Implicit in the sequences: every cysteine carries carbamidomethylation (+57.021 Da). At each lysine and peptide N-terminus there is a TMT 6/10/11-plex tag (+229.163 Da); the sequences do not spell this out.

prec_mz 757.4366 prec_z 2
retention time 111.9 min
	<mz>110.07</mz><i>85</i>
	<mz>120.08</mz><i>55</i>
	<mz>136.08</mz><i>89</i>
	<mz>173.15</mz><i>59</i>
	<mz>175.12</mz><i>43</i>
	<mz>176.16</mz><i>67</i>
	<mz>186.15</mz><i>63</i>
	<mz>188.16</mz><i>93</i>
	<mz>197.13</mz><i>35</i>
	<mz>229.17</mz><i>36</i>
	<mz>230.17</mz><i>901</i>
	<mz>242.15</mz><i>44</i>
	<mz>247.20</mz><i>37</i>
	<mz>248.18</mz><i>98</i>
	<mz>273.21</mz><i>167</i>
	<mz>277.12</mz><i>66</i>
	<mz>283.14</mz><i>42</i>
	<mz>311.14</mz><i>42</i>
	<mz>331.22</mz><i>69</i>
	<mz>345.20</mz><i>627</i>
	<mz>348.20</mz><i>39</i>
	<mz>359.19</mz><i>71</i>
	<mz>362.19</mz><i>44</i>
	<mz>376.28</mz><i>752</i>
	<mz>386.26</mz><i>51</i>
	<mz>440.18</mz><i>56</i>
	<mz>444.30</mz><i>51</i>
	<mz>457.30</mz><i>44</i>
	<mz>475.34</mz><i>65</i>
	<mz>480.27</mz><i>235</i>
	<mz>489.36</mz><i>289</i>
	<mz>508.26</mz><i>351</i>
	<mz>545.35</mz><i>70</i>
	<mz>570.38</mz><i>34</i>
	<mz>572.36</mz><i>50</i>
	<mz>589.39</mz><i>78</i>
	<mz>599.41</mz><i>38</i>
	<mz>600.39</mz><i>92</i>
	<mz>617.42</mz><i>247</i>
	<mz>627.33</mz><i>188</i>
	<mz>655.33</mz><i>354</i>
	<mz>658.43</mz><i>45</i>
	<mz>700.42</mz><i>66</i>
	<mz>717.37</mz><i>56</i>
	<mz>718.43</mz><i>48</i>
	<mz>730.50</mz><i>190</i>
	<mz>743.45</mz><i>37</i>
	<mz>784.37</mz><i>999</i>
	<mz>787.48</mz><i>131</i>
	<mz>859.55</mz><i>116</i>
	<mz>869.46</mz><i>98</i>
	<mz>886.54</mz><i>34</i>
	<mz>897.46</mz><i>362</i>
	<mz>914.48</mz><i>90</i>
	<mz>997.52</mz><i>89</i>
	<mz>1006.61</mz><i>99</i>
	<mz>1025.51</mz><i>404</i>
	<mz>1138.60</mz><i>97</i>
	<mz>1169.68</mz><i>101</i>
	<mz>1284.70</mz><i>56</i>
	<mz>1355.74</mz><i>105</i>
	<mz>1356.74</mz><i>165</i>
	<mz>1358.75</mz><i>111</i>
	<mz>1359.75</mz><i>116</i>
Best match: DYFEIQIK
Match probability: 0.99
Modifications: only the fixed ones; Chemical formula: C66[13C]8H114N12[15N]2O19; Monoisotopic mass: 1512.8594 Da; Precursor mass error: -0.5 ppm; Matched intensity: 74%; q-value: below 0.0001; From protein: E3 ubiquitin-protein ligase RNF14 (Rnf14, Q9JI90); Species: Mus musculus; Observed mass: 1512.859 Da; Residues whose order the peaks leave open: none
Identified fragments: F immonium 120.08, Y immonium 136.08, cleaved tag 230.17, internal-IQ 242.15, internal-FE 277.12, internal-YF-CO 283.14, internal-YF 311.14, b1 345.20, y1 376.28, internal-YFE 440.18, a2 480.27, y2 489.36, b2 508.26, y3-H2O 599.41, y3-NH3 600.39, y3 617.42, a3 627.33, b3 655.33, y4 730.50, b4 784.37, y5 859.55, a5 869.46, b5 897.46, a6 997.52, y6 1006.61, b6 1025.51, b7 1138.60, y7 1169.68

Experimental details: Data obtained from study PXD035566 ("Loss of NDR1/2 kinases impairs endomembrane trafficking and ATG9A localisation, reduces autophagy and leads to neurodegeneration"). The specimen is from Mus musculus. Digestion: trypsin. Precursors were fragmented using HCD; instrument: Orbitrap Eclipse.